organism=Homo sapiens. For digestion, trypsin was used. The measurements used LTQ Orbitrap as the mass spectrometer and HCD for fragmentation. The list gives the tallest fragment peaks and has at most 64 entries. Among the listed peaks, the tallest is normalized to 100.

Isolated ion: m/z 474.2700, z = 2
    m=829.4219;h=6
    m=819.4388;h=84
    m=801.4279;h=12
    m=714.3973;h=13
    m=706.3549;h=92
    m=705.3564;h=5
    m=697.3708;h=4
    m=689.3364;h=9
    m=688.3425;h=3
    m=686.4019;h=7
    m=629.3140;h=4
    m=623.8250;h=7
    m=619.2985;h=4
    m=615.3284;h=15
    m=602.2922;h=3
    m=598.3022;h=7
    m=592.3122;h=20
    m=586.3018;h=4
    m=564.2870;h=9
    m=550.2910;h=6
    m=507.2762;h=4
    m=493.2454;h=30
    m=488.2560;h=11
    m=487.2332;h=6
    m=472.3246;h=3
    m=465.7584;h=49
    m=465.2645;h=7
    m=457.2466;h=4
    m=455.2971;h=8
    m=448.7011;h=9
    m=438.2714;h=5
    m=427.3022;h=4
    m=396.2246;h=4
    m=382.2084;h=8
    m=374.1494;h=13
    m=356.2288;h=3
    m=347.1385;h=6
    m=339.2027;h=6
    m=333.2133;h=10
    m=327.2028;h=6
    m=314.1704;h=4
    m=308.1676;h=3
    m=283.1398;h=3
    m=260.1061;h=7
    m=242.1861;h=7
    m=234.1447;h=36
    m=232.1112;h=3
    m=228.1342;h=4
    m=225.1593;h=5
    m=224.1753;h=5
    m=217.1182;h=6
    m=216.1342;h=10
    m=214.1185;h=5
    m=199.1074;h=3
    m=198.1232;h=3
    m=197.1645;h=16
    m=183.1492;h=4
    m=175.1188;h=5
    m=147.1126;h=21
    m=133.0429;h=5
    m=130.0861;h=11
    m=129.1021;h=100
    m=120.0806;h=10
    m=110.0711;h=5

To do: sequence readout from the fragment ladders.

Precursor: m/z 474.2700; charge: 2+; neutral mass: 946.525 Da.

y ions in order from the C-terminus, measured from water plus a proton (19.018):
y1 147.1126: +128.0948 = K
y2 234.1447: +87.0321 = S
y3 333.2133: +99.0686 = V
y4 493.2454: +160.0321 = C(+57.02)
y5 592.3122: +99.0668 = V
y6 706.3549: +114.0427 = N
y7 819.4388: +113.0839 = L/I
The last y ion falls 128.09 short of MH+, which corresponds to K

Starting from a proton (1.007), the b series reads from the N-terminus:
b2 242.1861: +241.1788 = a gap, perhaps K + L/I
b3 356.2288: +114.0427 = N
b4 455.2971: +99.0683 = V
b5 615.3284: +160.0313 = C(+57.02)
b6 714.3973: +99.0689 = V
b7 801.4279: +87.0306 = S
Between the last b ion and the whole peptide (MH+ - H2O): 128.09 = K

The peptide in the match is KLNVC[Carbamidomethyl]VSK, at 946.527 Da by calculation. Note that the steps do not separate L from I.

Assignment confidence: 0.99
Explained peaks: 129.1021 [y1-18] | 130.0861 [y1-17] | 133.0429 [imm. C(cam)] | 147.1126 [y1] | 214.1185 [int NV] | 216.1342 [y2-18] | 217.1182 [y2-17] | 224.1753 [b2-18] | 225.1593 [b2-17] | 228.1342 [int LN] | 232.1112 [int VC[Carbamidomethyl]-28] | 234.1447 [y2] | 242.1861 [b2] | 260.1061 [int VC[Carbamidomethyl]] | 308.1676 [b5^2] | 327.2028 [int LNV] | 333.2133 [y3] | 339.2027 [b3-17] | 347.1385 [int C[Carbamidomethyl]VS] | 356.2288 [b3] | 374.1494 [int NVC[Carbamidomethyl]] | 427.3022 [a4] | 438.2714 [b4-17] | 455.2971 [b4] | 465.2645 [precursor-18^2] | 465.7584 [precursor-17^2] | 487.2332 [int LNVC[Carbamidomethyl]] | 493.2454 [y4] | 592.3122 [y5] | 598.3022 [b5-17] | 615.3284 [b5] | 686.4019 [a6] | 688.3425 [y6-18] | 697.3708 [b6-17] | 706.3549 [y6] | 714.3973 [b6] | 801.4279 [b7] | 819.4388 [y7]